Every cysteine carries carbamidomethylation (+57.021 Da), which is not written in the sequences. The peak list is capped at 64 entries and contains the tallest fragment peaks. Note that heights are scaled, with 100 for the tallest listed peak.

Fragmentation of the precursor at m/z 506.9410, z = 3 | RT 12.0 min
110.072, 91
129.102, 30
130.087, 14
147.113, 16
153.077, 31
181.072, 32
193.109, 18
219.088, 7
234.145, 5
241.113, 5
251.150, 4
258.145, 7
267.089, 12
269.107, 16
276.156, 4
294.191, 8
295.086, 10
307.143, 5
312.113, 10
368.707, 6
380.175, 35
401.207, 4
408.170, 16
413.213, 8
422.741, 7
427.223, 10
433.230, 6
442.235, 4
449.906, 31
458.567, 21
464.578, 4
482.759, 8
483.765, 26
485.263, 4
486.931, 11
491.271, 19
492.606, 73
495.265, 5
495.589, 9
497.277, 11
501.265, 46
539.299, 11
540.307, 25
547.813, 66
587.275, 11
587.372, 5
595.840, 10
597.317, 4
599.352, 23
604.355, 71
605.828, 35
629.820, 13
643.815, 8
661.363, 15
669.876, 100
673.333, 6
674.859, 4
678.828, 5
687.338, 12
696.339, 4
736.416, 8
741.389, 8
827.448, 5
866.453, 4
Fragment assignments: {"y1 +K": 147.113, "y4 +RRQ": 587.372, "y4++": 294.191, "y6++ +QE": 422.741, "y7++ +H": 491.271, "y8++ +I": 547.813, "y9++ +I": 604.355, "y10++ +M": 669.876, "b1 +[Carbamyl]-H": 181.072, "b2 +M": 312.113, "y1-H2O": 129.102, "y1-NH3": 130.087, "y2-NH3": 258.145, "y6-NH3": 827.448, "y7-NH3++": 482.759, "y8-NH3++": 539.299, "y9-NH3++": 595.840, "y10-NH3++": 661.363, "a1": 153.077, "parent-NH3+++": 501.265, "IH internal": 251.150, "imm(H)": 110.072}
Peptide call: [Carbamyl]-HMIIHQERRQK
Posterior probability: 99%
Modified residues: carbamylation on the N-terminus | Calculated mass: 1517.7997 Da | Explained intensity: 53% | Protein: Zinc finger protein 644 (ZNF644, Q9H582) | Organism: Homo sapiens | Residues the ladder does not order: Q6-E7, R8-Q10

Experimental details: Taxonomy: Homo sapiens. The sample: strain: U2OS; treatment: hydroxyurea; time: 24 h; extract: His10-SUMO-2 conjugate purification (denaturing). The digestion used trypsin. MS/MS fragmentation: HCD.